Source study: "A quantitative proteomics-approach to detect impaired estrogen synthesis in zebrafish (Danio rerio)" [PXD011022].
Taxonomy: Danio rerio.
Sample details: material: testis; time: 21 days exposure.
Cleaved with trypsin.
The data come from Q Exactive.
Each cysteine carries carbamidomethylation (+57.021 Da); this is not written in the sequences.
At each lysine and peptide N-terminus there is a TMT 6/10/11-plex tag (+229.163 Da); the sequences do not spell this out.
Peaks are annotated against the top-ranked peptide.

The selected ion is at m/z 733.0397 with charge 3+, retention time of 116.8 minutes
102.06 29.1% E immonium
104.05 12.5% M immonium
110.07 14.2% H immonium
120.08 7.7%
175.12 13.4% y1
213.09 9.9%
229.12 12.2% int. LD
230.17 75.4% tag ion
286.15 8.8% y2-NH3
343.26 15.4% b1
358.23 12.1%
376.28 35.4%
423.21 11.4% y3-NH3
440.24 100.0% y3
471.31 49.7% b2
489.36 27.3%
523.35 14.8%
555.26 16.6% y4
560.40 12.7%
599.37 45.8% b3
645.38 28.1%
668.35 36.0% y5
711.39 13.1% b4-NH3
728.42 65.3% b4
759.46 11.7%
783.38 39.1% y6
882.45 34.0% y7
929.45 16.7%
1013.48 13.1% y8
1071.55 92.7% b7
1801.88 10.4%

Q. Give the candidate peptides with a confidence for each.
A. LQQELDDLMVDLDHQR (99%)

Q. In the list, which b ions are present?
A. b1, b2, b3, b4 and b7.